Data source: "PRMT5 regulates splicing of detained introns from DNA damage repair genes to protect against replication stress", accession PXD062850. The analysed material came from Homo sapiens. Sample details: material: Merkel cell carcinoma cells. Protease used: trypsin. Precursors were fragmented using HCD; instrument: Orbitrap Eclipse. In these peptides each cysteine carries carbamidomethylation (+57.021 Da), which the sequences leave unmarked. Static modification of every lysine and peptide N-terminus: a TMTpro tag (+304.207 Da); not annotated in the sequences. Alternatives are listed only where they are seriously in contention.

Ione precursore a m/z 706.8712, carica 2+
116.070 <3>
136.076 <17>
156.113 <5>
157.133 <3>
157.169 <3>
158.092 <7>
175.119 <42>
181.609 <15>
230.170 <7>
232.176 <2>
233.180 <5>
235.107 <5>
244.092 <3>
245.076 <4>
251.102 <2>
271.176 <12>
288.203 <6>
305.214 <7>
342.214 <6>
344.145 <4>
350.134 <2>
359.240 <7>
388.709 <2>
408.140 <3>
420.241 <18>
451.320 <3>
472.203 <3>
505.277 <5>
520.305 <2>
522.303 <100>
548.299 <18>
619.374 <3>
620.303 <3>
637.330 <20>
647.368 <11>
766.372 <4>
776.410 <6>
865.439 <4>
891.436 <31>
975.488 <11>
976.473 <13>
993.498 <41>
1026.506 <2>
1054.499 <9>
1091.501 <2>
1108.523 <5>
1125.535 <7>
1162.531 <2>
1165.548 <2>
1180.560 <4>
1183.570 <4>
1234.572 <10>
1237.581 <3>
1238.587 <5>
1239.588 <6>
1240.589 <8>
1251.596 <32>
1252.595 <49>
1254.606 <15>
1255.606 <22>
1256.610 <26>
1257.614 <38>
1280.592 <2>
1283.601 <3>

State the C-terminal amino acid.
Arginine (R)

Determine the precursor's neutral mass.
1411.728 Da, calculated as (m/z − 1.00728) × 2.

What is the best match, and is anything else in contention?
1. DQVEDYALR | 99%

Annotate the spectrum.
522.303 y4 | 175.119 y1 | 993.498 y8 | 891.436 b5 | 637.330 y5 | 420.241 b1 | 548.299 b2 | 136.076 imm. Y | 976.473 y8-NH3 | 271.176 y2-NH3 | 647.368 b3 | 975.488 y8-H2O | 1054.499 b6 | 158.092 y1-NH3 | 1125.535 b7 | 359.240 y3 | 305.214 cleaved tag | 776.410 b4 | 342.214 y3-NH3 | 288.203 y2 | 505.277 y4-NH3 | 235.107 int YA | 865.439 y7 | 245.076 int ED | 766.372 y6 | 344.145 int VED | 472.203 int QVED | 620.303 y5-NH3 | 408.140 int EDY | 619.374 a3 | 520.305 a2 | 1026.506 a6 | 350.134 int DYA

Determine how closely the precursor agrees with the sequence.
The m/z should be 706.8707 in theory, so the error is +0.7 ppm.

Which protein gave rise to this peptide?
Methionine synthase (MTR, Q99707), residues 1236 to 1244.

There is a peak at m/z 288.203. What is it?
m/z 288.203 corresponds to y2, i.e. the last 2 residues (LR), charge 1+.

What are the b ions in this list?
b1, b2, b3, b4, b5, b6 and b7.